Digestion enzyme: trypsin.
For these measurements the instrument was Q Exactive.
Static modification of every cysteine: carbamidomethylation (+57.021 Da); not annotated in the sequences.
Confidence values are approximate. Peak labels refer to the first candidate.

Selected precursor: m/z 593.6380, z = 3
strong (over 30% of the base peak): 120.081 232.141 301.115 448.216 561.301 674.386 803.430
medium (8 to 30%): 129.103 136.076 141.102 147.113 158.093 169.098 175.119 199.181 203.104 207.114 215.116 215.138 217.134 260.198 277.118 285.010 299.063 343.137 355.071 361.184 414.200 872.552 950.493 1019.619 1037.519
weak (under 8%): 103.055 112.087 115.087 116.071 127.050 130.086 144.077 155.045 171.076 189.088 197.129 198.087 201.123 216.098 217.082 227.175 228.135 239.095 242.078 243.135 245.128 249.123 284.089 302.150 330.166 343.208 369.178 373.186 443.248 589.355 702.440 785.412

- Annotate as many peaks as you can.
  175.12: y1 +R, 232.14: y2 +G, 361.18: y3 +E, 448.22: y4 +S, 561.30: y5 +L, 674.39: y6 +L, 803.43: y7 +E, 950.49: y8 +F, 301.12: b3 +NGE, 414.20: b4 +I, 158.09: y1-17, 215.12: y2-17, 216.10: y4-17^2+, 785.41: y7-18, 155.05: b2-17, 284.09: b3-17, 144.08: a2, 171.08: TS-18 internal, 189.09: TS internal, 199.18: IL-28 internal, 201.12: LS internal, 215.14: EI-28 internal, 217.08: SE internal, 227.18: IL internal, 228.14: LN internal, 243.14: EI internal, 249.12: FE-28 internal, 277.12: FE internal, 330.17: LSE internal, 443.25: ELLS internal, 112.09: imm(R-17), 120.08: imm(F)

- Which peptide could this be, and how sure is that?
  NGEILNTSFELLSEGR
Certainty: near certain
Likely interfering peptide: APFGIITLDIK (2+), giving 147.11: y1, 169.10: b2, 260.20: y2, 373.19: b4, 589.36: y5, 702.44: y6, 872.55: y8, 1019.62: y9